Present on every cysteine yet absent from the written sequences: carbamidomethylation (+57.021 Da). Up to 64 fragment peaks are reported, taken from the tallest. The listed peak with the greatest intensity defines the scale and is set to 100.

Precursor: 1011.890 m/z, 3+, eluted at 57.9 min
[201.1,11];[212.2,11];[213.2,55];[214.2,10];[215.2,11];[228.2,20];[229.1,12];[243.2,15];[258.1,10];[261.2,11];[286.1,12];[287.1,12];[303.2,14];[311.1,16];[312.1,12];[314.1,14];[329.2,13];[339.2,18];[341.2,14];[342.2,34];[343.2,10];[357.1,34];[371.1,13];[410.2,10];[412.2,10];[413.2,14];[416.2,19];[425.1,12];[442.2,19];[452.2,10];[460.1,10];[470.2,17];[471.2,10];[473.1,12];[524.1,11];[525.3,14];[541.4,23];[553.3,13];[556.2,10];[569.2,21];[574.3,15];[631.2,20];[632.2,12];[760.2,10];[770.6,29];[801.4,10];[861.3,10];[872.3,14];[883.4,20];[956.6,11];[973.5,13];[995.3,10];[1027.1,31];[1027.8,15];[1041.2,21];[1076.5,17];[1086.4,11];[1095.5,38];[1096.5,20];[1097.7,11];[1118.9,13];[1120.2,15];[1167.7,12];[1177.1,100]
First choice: VIEAGVLDGVSAIFGMHNKPDLPVGTIGVK (fairly confident, 90%)
Mods: none | Explained intensity: 48% | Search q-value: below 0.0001 | Measured neutral mass: 3032.648 Da | Order not fixed by the main ion series: V1-I2, G9-V10, S11-K19, P20-D21, P23-V24, G25-T26, G28-K30
Fragment assignments: b2 213.2, y2-H2O 228.2, y3-NH3 286.1, y3 303.2, a3 314.1, b3 342.2, b4 413.2, y4 416.2, y9 2+ or a5 442.2, b5-H2O 452.2, b5 470.2, b6 569.2, y6 574.3, y8 770.6, y9 883.4, y20 2+ 1041.2, b21 2+ 1076.5, y11 1095.5, y11 iso1 1096.5, y22 2+ 1118.9, y23 2+ 1177.1

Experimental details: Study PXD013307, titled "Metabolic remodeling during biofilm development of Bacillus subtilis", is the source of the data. Source species: Bacillus subtilis subsp. subtilis NCIB 3610 = ATCC 6051 = DSM 10. Experimental condition: strain: NCIB 3610; material: pellicle biofilm cells; time: 28 h. The digest was prepared with trypsin. Fragment ions were generated by HCD. The fragment scans are low resolution (about ±0.5 m/z).